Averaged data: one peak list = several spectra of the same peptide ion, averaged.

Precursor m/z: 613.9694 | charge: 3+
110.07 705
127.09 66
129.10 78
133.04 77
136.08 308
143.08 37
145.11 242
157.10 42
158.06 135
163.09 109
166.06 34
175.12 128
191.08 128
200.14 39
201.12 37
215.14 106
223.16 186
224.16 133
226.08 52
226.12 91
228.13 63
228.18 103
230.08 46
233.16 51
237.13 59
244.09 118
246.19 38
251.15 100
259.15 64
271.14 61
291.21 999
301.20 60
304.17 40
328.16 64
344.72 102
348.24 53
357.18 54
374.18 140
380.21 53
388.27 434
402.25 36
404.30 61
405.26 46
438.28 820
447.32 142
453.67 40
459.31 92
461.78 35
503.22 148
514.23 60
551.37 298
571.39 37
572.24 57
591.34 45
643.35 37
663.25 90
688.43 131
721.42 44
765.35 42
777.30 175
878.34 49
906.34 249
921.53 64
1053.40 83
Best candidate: [iTRAQ4plex]-NDEC[Carbamidomethyl]NEFVHIFK[iTRAQ4plex]
Posterior probability: 0.99
Modified residues: an iTRAQ 4-plex tag on the N-terminus, carbamidomethylation on C4 and an iTRAQ 4-plex tag on K12 | Share of listed intensity explained: 59% | Backbone bonds with an ion: 11 of 11
Peak identities: 110.07 imm. H, 133.04 imm. C(cam), 145.11 cleaved tag, 223.16 int HI-CO, 226.08 int NE-H2O, 237.13 int VH, 244.09 int NE, 251.15 int HI, 259.15 b1, 291.21 y1, 344.72 y4++, 374.18 b2, 438.28 y2, 503.22 b3, 551.37 y3, 663.25 b4, 688.43 y4, 777.30 b5, 878.34 a6, 906.34 b6, 1053.40 b7

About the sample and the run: This one is from Plasmodium falciparum. Dissociation method: HCD.